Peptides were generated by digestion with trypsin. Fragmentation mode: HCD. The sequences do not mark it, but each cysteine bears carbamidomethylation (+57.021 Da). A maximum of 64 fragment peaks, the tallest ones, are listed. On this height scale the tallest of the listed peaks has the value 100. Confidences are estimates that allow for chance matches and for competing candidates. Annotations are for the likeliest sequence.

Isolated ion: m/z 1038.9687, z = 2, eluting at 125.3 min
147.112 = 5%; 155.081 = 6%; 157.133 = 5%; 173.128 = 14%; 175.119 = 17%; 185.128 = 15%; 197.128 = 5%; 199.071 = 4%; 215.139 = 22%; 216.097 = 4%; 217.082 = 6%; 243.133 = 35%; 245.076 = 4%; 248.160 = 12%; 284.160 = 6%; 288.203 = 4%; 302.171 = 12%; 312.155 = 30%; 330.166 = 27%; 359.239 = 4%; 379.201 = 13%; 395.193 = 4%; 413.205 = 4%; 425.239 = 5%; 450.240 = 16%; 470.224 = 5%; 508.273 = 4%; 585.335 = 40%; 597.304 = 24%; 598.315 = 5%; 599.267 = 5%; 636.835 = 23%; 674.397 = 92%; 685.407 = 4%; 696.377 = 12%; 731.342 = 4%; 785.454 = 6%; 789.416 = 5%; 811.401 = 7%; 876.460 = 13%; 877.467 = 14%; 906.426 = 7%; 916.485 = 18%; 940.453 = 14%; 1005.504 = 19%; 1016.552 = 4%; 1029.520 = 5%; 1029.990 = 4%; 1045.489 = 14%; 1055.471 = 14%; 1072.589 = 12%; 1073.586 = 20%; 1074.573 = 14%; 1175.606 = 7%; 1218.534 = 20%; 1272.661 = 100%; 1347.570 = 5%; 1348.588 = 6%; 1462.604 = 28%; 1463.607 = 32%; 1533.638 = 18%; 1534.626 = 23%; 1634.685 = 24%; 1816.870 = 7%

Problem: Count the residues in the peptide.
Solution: It has 18 residues.

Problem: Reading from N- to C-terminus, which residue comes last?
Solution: The residue is lysine (K).

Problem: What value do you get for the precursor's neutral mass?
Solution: 2075.923 Da [(m/z − 1.00728) × 2].

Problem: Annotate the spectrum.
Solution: [(147.112, "y1"), (248.160, "y2"), (379.201, "y3"), (450.240, "y4"), (597.304, "y5"), (696.377, "y6"), (811.401, "y7"), (940.453, "y8"), (1055.471, "y9"), (1218.534, "y10"), (1347.570, "y11"), (1462.604, "y12"), (1533.638, "y13"), (1634.685, "y14"), (243.133, "b2"), (330.166, "b3"), (312.155, "b3-18"), (425.239, "b4-18"), (215.139, "a2"), (302.171, "a3"), (1463.607, "y12 M+1")]

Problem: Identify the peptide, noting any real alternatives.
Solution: LESLTADEYDEDVFAMTK, almost certain

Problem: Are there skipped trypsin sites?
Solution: None were missed.

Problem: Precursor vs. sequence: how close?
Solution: The theoretical m/z is 1038.9695, which gives an error of -0.8 ppm.